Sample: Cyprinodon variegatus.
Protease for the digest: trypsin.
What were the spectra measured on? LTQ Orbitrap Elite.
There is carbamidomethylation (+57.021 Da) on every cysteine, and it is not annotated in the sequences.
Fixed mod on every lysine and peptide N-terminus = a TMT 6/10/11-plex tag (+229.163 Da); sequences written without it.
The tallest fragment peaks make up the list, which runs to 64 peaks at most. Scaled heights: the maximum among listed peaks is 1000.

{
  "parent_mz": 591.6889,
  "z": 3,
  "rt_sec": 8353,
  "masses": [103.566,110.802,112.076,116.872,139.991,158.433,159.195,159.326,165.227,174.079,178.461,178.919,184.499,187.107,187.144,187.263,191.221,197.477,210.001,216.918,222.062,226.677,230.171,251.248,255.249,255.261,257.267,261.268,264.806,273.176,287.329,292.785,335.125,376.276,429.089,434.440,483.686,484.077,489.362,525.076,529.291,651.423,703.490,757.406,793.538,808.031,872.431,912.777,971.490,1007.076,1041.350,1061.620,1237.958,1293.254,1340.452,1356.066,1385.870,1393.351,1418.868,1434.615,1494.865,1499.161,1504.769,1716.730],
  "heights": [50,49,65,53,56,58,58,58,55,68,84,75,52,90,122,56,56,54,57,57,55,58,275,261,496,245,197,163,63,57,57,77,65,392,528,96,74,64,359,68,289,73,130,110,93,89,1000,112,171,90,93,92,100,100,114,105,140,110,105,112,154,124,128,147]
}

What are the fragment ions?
[(376.276, "y1"), (489.362, "y2"), (703.490, "y4"), (529.291, "b3"), (757.406, "b5"), (872.431, "b6"), (971.490, "b7"), (230.171, "tag ion")]

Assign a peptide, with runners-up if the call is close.
ANNLDDVVTIIK
ID confidence: 0.99
Other candidates: n/a

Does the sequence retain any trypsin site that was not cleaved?
No.

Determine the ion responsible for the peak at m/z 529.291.
m/z 529.291, ion b3, the first 3 residues (ANN), charge 1+.

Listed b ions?
b3, b5, b6 and b7.